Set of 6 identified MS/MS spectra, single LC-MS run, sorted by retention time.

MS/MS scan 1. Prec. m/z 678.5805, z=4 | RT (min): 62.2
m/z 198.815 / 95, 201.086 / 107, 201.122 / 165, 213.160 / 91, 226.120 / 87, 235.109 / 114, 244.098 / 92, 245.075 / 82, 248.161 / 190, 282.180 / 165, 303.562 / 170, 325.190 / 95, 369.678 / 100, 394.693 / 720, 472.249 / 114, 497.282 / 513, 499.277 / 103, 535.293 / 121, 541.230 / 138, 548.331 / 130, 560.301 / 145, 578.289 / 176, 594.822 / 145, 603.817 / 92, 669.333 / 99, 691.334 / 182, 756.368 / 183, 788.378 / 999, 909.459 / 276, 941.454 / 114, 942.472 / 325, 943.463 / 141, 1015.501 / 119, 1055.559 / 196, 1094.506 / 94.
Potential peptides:
#1 LGQHVVGM[+15.9949]APLSVGSLDDEPGGEAETK with an M+2 precursor (0.90)
Chemical formula: C114H185N31O43S
Backbone bonds with an ion: 6 of 26
Protein match: Elongation factor Ts, mitochondrial (TSFM, P43896)
Residues: 269-295
Measured neutral mass: 2710.293 Da (M+2 peak)
Peaks accounted for:
m/z 198.815 / 95 [unknown], 201.086 / 107 [int(EA)], 201.122 / 165 [int(LS)], 213.160 / 91 [unknown], 226.120 / 87 [unknown], 235.109 / 114 [unknown], 244.098 / 92 [unknown], 245.075 / 82 [int(DE)], 248.161 / 190 [y2+], 282.180 / 165 [int(APL)], 303.562 / 170 [unknown], 325.190 / 95 [unknown], 369.678 / 100 [unknown], 394.693 / 720 [y8++], 472.249 / 114 [unknown], 497.282 / 513 [unknown], 499.277 / 103 [unknown], 535.293 / 121 [b5+], 541.230 / 138 [unknown], 548.331 / 130 [unknown], 560.301 / 145 [b11++], 578.289 / 176 [unknown], 594.822 / 145 [unknown], 603.817 / 92 [b12++], 669.333 / 99 [unknown], 691.334 / 182 [unknown], 756.368 / 183 [unknown], 788.378 / 999 [y8+], 909.459 / 276 [b9+], 941.454 / 114 [unknown], 942.472 / 325 [unknown], 943.463 / 141 [unknown], 1015.501 / 119 [unknown], 1055.559 / 196 [unknown], 1094.506 / 94 [unknown].

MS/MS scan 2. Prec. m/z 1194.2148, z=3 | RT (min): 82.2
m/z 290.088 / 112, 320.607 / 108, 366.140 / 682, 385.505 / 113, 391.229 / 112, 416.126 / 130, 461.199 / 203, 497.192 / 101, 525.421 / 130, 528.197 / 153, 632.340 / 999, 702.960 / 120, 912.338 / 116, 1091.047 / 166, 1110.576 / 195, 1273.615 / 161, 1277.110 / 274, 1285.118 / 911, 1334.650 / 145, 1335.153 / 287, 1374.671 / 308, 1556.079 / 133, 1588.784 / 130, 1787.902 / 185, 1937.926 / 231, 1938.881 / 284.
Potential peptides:
#1 DGSC[+71.0371]SVEYVPYEAGTYSLNVTYGGHQVPGSPFK with an M+1 precursor (0.90)
Chemical formula: C160H231N39O53S
Backbone bonds with an ion: 8 of 32
Measured neutral mass: 3579.623 Da (M+1 peak)
Peaks accounted for:
m/z 290.088 / 112 [unknown], 320.607 / 108 [unknown], 366.140 / 682 [unknown], 385.505 / 113 [unknown], 391.229 / 112 [y3+], 416.126 / 130 [b4-H2O+], 461.199 / 203 [int(PYEA)], 497.192 / 101 [unknown], 525.421 / 130 [unknown], 528.197 / 153 [unknown], 632.340 / 999 [y6+], 702.960 / 120 [unknown], 912.338 / 116 [b8+], 1091.047 / 166 [unknown], 1110.576 / 195 [y11+], 1273.615 / 161 [y12+], 1277.110 / 274 [unknown], 1285.118 / 911 [y24++], 1334.650 / 145 [y25++], 1335.153 / 287 [y25++ isotope], 1374.671 / 308 [y13+], 1556.079 / 133 [unknown], 1588.784 / 130 [unknown], 1787.902 / 185 [y17+], 1937.926 / 231 [unknown], 1938.881 / 284 [unknown].

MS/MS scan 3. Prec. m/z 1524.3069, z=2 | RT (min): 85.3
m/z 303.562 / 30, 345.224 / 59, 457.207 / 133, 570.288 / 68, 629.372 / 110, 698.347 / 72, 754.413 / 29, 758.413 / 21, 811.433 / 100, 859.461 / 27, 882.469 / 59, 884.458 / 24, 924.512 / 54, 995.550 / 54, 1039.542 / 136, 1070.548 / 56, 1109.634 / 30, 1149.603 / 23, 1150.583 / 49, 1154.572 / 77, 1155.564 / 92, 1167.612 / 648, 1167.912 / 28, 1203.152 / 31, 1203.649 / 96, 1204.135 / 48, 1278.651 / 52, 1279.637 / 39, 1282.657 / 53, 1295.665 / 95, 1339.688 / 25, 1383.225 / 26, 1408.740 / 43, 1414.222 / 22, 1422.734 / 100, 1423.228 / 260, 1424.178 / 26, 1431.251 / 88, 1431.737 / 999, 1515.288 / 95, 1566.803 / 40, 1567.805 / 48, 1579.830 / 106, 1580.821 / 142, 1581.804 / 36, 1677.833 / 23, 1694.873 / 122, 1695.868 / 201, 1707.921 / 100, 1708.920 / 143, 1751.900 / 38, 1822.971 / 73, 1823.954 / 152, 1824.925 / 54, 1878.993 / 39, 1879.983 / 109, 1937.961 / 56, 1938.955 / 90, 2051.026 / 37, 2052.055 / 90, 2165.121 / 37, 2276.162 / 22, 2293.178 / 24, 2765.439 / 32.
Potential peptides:
#1 AIPPFDIQIIDDKGN[+0.9840]IQPPNTEGNIGIR with an M+1 precursor (0.90)
Chemical formula: C135H216N36O44
Backbone bonds with an ion: 18 of 27
Protein match: Acyl-coenzyme A synthetase ACSM1, mitochondrial (ACSM1, Q9BEA2)
Residues: 392-419
Measured neutral mass: 3046.599 Da (M+1 peak)
Peaks accounted for:
m/z 303.562 / 30 [unknown], 345.224 / 59 [y3+], 457.207 / 133 [int(PPFD)], 570.288 / 68 [int(PPFDI)], 629.372 / 110 [y6+], 698.347 / 72 [int(PPFDIQ)], 754.413 / 29 [b7+], 758.413 / 21 [y7+], 811.433 / 100 [unknown], 859.461 / 27 [y8+], 882.469 / 59 [b8+], 884.458 / 24 [unknown], 924.512 / 54 [unknown], 995.550 / 54 [b9+], 1039.542 / 136 [unknown], 1070.548 / 56 [y10+], 1109.634 / 30 [unknown], 1149.603 / 23 [y11-H2O+], 1150.583 / 49 [y11-NH3+], 1154.572 / 77 [unknown], 1155.564 / 92 [unknown], 1167.612 / 648 [y11+], 1167.912 / 28 [unknown], 1203.152 / 31 [unknown], 1203.649 / 96 [y22++], 1204.135 / 48 [unknown], 1278.651 / 52 [y12-NH3+], 1279.637 / 39 [unknown], 1282.657 / 53 [unknown], 1295.665 / 95 [y12+], 1339.688 / 25 [unknown], 1383.225 / 26 [y25++], 1408.740 / 43 [y13+], 1414.222 / 22 [unknown], 1422.734 / 100 [y26-H2O++], 1423.228 / 260 [y26-NH3++], 1424.178 / 26 [unknown], 1431.251 / 88 [unknown], 1431.737 / 999 [y26++], 1515.288 / 95 [parent-NH3++], 1566.803 / 40 [unknown], 1567.805 / 48 [unknown], 1579.830 / 106 [unknown], 1580.821 / 142 [y15+], 1581.804 / 36 [unknown], 1677.833 / 23 [unknown], 1694.873 / 122 [unknown], 1695.868 / 201 [unknown], 1707.921 / 100 [unknown], 1708.920 / 143 [y16+], 1751.900 / 38 [b16+], 1822.971 / 73 [unknown], 1823.954 / 152 [y17+], 1824.925 / 54 [unknown], 1878.993 / 39 [unknown], 1879.983 / 109 [b17+], 1937.961 / 56 [unknown], 1938.955 / 90 [y18+], 2051.026 / 37 [unknown], 2052.055 / 90 [y19+], 2165.121 / 37 [y20+], 2276.162 / 22 [y21-NH3+], 2293.178 / 24 [y21+], 2765.439 / 32 [y25+].

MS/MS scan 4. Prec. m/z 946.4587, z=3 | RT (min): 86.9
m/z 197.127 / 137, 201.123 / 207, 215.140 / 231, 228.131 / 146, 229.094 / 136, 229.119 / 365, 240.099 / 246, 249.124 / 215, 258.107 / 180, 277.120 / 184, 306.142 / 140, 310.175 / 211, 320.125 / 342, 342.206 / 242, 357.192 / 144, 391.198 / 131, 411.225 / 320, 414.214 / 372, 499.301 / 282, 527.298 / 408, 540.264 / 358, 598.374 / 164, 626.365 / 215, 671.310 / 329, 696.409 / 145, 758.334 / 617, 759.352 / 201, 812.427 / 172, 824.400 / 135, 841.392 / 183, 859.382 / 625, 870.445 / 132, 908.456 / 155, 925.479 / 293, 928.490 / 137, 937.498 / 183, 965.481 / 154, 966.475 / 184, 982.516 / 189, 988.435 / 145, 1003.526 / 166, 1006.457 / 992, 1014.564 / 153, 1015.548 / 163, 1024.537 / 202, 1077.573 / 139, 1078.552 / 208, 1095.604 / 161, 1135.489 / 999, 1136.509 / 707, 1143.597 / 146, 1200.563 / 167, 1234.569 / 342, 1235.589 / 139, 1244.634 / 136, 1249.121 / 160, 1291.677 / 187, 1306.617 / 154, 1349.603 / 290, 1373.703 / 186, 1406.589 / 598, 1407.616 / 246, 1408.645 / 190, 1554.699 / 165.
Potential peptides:
#1 GLWGLVNNAGISTFGDVEFTSMETYK with an M+1 precursor (0.99)
Chemical formula: C128H190N30O41S
Backbone bonds with an ion: 18 of 25
Protein match: D-beta-hydroxybutyrate dehydrogenase, mitochondrial (BDH1, Q02337)
Residues: 137-162
Measured neutral mass: 2836.354 Da (M+1 peak)
Peaks accounted for:
m/z 197.127 / 137 [unknown], 201.123 / 207 [int(IS)], 215.140 / 231 [unknown], 228.131 / 146 [unknown], 229.094 / 136 [int(NN)], 229.119 / 365 [int(VE)], 240.099 / 246 [unknown], 249.124 / 215 [int(TF)], 258.107 / 180 [unknown], 277.120 / 184 [int(EF)], 306.142 / 140 [int(TFG)], 310.175 / 211 [y2+], 320.125 / 342 [int(FGD)], 342.206 / 242 [unknown], 357.192 / 144 [b3+], 391.198 / 131 [unknown], 411.225 / 320 [y3+], 414.214 / 372 [b4+], 499.301 / 282 [a5+], 527.298 / 408 [b5+], 540.264 / 358 [y4+], 598.374 / 164 [a6+], 626.365 / 215 [b6+], 671.310 / 329 [y5+], 696.409 / 145 [unknown], 758.334 / 617 [y6+], 759.352 / 201 [unknown], 812.427 / 172 [unknown], 824.400 / 135 [unknown], 841.392 / 183 [y7-H2O+], 859.382 / 625 [y7+], 870.445 / 132 [unknown], 908.456 / 155 [b9-NH3+], 925.479 / 293 [b9+], 928.490 / 137 [unknown], 937.498 / 183 [unknown], 965.481 / 154 [b10-NH3+], 966.475 / 184 [unknown], 982.516 / 189 [b10+], 988.435 / 145 [y8-H2O+], 1003.526 / 166 [unknown], 1006.457 / 992 [y8+], 1014.564 / 153 [unknown], 1015.548 / 163 [unknown], 1024.537 / 202 [unknown], 1077.573 / 139 [b11-H2O+], 1078.552 / 208 [b11-NH3+], 1095.604 / 161 [b11+], 1135.489 / 999 [y9+], 1136.509 / 707 [unknown], 1143.597 / 146 [unknown], 1200.563 / 167 [unknown], 1234.569 / 342 [y10+], 1235.589 / 139 [unknown], 1244.634 / 136 [unknown], 1249.121 / 160 [unknown], 1291.677 / 187 [unknown], 1306.617 / 154 [unknown], 1349.603 / 290 [y11+], 1373.703 / 186 [unknown], 1406.589 / 598 [y12+], 1407.616 / 246 [unknown], 1408.645 / 190 [unknown], 1554.699 / 165 [unknown].

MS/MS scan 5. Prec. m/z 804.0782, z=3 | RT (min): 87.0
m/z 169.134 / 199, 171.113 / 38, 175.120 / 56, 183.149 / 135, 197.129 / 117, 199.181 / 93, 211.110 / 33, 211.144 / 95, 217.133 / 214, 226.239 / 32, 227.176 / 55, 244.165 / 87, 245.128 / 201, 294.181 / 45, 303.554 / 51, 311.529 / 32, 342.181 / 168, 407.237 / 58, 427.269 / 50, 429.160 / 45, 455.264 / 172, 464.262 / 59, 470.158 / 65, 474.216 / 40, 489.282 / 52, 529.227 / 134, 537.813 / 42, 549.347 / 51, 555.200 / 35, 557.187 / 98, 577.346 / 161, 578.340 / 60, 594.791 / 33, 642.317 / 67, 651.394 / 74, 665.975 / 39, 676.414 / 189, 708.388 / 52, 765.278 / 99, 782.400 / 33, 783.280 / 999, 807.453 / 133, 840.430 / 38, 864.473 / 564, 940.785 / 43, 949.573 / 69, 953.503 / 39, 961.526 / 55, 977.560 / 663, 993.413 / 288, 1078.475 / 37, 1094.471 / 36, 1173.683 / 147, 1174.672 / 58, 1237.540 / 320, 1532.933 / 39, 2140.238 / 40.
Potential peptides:
#1 AVVHGIVMGIPVPFPIPESDGC[+47.9847]K (0.85)
Chemical formula: C108H172N26O32S2
Backbone bonds with an ion: 14 of 22
Protein match: NPC intracellular cholesterol transporter 2 (NPC2, P79345)
Residues: 72-94
Measured neutral mass: 2409.213 Da
Peaks accounted for:
m/z 169.134 / 199 [int(PV-CO)], 171.113 / 38 [b2+], 175.120 / 56 [unknown], 183.149 / 135 [int(IP-CO)], 197.129 / 117 [int(PV)], 199.181 / 93 [unknown], 211.110 / 33 [unknown], 211.144 / 95 [int(IP)], 217.133 / 214 [int(PF-CO)], 226.239 / 32 [unknown], 227.176 / 55 [unknown], 244.165 / 87 [unknown], 245.128 / 201 [int(PF)], 294.181 / 45 [int(PVP)], 303.554 / 51 [unknown], 311.529 / 32 [unknown], 342.181 / 168 [int(PFP)], 407.237 / 58 [b4+], 427.269 / 50 [unknown], 429.160 / 45 [int(PESD)], 455.264 / 172 [int(PFPI)], 464.262 / 59 [b5+], 470.158 / 65 [y4+], 474.216 / 40 [unknown], 489.282 / 52 [b10++], 529.227 / 134 [unknown], 537.813 / 42 [b11++], 549.347 / 51 [a6+], 555.200 / 35 [unknown], 557.187 / 98 [y5+], 577.346 / 161 [b6+], 578.340 / 60 [b12-H2O++], 594.791 / 33 [unknown], 642.317 / 67 [unknown], 651.394 / 74 [unknown], 665.975 / 39 [unknown], 676.414 / 189 [b7+], 708.388 / 52 [unknown], 765.278 / 99 [y7-H2O+], 782.400 / 33 [unknown], 783.280 / 999 [y7+], 807.453 / 133 [b8+], 840.430 / 38 [unknown], 864.473 / 564 [b9+], 940.785 / 43 [unknown], 949.573 / 69 [unknown], 953.503 / 39 [unknown], 961.526 / 55 [unknown], 977.560 / 663 [b10+], 993.413 / 288 [y9+], 1078.475 / 37 [unknown], 1094.471 / 36 [unknown], 1173.683 / 147 [b12+], 1174.672 / 58 [unknown], 1237.540 / 320 [y11+], 1532.933 / 39 [unknown], 2140.238 / 40 [unknown].

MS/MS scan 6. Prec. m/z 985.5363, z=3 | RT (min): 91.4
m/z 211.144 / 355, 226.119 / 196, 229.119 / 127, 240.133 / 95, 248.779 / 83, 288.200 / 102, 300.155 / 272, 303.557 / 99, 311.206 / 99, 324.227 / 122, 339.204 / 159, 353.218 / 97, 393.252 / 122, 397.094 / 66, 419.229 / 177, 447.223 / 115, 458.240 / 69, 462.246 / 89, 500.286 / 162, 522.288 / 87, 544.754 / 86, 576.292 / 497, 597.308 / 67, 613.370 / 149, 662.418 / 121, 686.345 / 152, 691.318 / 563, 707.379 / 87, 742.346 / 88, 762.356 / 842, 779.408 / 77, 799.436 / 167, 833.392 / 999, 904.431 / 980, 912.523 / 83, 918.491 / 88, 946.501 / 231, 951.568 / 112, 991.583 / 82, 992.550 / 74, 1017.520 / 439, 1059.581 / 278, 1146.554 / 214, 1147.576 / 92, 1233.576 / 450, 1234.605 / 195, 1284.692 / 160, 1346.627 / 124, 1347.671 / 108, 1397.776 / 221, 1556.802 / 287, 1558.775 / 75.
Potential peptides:
#1 LDAFPAALFLPGALPLLSELAAADNC[+71.0371]LR with an M+1 precursor (0.99)
Chemical formula: C136H217N33O38S
Backbone bonds with an ion: 19 of 27
Protein match: Leucine rich repeat containing 47 (LRRC47, A0AAA9TA93)
Residues: 193-220
Measured neutral mass: 2953.587 Da (M+1 peak)
Peaks accounted for:
m/z 211.144 / 355 [int(LP)], 226.119 / 196 [int(PGA)], 229.119 / 127 [b2+], 240.133 / 95 [int(PAA)], 248.779 / 83 [unknown], 288.200 / 102 [y2+], 300.155 / 272 [b3+], 303.557 / 99 [unknown], 311.206 / 99 [unknown], 324.227 / 122 [int(LPL)], 339.204 / 159 [int(LPGA)], 353.218 / 97 [int(PAAL)], 393.252 / 122 [unknown], 397.094 / 66 [unknown], 419.229 / 177 [a4+], 447.223 / 115 [b4+], 458.240 / 69 [unknown], 462.246 / 89 [y3+], 500.286 / 162 [int(PAALF)], 522.288 / 87 [unknown], 544.754 / 86 [unknown], 576.292 / 497 [y4+], 597.308 / 67 [b6-H2O+], 613.370 / 149 [int(PAALFL)], 662.418 / 121 [unknown], 686.345 / 152 [b7+], 691.318 / 563 [y5+], 707.379 / 87 [unknown], 742.346 / 88 [unknown], 762.356 / 842 [y6+], 779.408 / 77 [unknown], 799.436 / 167 [b8+], 833.392 / 999 [y7+], 904.431 / 980 [y8+], 912.523 / 83 [unknown], 918.491 / 88 [unknown], 946.501 / 231 [b9+], 951.568 / 112 [unknown], 991.583 / 82 [unknown], 992.550 / 74 [unknown], 1017.520 / 439 [y9+], 1059.581 / 278 [b10+], 1146.554 / 214 [y10+], 1147.576 / 92 [unknown], 1233.576 / 450 [y11+], 1234.605 / 195 [unknown], 1284.692 / 160 [b13+], 1346.627 / 124 [unknown], 1347.671 / 108 [unknown], 1397.776 / 221 [b14+], 1556.802 / 287 [y14+], 1558.775 / 75 [unknown].

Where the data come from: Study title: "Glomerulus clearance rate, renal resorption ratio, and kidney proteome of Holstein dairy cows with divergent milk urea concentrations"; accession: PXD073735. In terms of species, the sample is from Bos taurus. Sample details: strain: German Holstein; material: kidney cortex and medulla; medium: total mixed ration, 15% crude protein. The protease here was trypsin. Instrument used: Q Exactive HF.